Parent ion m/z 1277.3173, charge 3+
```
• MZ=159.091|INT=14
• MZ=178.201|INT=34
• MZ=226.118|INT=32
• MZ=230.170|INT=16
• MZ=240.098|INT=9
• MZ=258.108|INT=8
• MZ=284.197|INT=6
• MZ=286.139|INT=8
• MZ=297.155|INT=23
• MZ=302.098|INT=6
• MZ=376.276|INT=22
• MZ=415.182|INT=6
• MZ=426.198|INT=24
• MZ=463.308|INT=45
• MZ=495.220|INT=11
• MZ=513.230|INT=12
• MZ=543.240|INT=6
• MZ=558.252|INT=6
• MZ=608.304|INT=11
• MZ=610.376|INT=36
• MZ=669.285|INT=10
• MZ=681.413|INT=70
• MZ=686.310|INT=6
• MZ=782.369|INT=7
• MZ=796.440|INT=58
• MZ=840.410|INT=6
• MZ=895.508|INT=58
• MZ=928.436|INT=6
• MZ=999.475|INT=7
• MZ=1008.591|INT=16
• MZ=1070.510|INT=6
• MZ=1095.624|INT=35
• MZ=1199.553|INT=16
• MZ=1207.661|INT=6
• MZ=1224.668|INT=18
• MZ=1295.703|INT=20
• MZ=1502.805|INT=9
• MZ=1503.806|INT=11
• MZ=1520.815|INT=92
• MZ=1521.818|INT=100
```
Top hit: LGGDNTQLEAAEWLGLLGDEQVPQAESIVDAFSK(+229.16), firm
Mods: a TMT 6/10/11-plex tag on K34
Precursor error: +1.0 ppm
Bond coverage: 17 of 33
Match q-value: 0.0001
From protein: Alpha-aminoadipic semialdehyde synthase, mitochondrial (Aass, Q99K67)
Residues: 787-820
Taxon: Mus musculus
Precursor neutral mass: 3828.930 Da
Order taken from the database: L1-T6, L8-E9, W13-V22, P23-Q24
Annotation:
```
• MZ=159.091|INT=14 (Imm-W)
• MZ=178.201|INT=34 (none)
• MZ=226.118|INT=32 (internal-PQ)
• MZ=230.170|INT=16 (whole tag)
• MZ=240.098|INT=9 (internal-EQ-H2O)
• MZ=258.108|INT=8 (internal-EQ)
• MZ=284.197|INT=6 (internal-LGL)
• MZ=286.139|INT=8 (internal-LGD)
• MZ=297.155|INT=23 (internal-PQA)
• MZ=302.098|INT=6 (internal-GDE)
• MZ=376.276|INT=22 (y1)
• MZ=415.182|INT=6 (internal-LGDE)
• MZ=426.198|INT=24 (internal-PQAE)
• MZ=463.308|INT=45 (y2)
• MZ=495.220|INT=11 (none)
• MZ=513.230|INT=12 (internal-PQAES)
• MZ=543.240|INT=6 (none)
• MZ=558.252|INT=6 (b6)
• MZ=608.304|INT=11 (none)
• MZ=610.376|INT=36 (y3)
• MZ=669.285|INT=10 (b7-NH3)
• MZ=681.413|INT=70 (y4)
• MZ=686.310|INT=6 (b7)
• MZ=782.369|INT=7 (b8-NH3)
• MZ=796.440|INT=58 (y5)
• MZ=840.410|INT=6 (none)
• MZ=895.508|INT=58 (y6)
• MZ=928.436|INT=6 (b9)
• MZ=999.475|INT=7 (b10)
• MZ=1008.591|INT=16 (y7)
• MZ=1070.510|INT=6 (b11)
• MZ=1095.624|INT=35 (y8)
• MZ=1199.553|INT=16 (b12)
• MZ=1207.661|INT=6 (none)
• MZ=1224.668|INT=18 (y9)
• MZ=1295.703|INT=20 (y10)
• MZ=1502.805|INT=9 (y12-H2O)
• MZ=1503.806|INT=11 (y12-H2O isotope)
• MZ=1520.815|INT=92 (y12)
• MZ=1521.818|INT=100 (y12 isotope)
```

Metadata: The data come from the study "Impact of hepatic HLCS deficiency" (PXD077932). Derived from Mus musculus. The digest was prepared with trypsin. For these measurements the instrument was Orbitrap Fusion Lumos and fragmentation was done by HCD.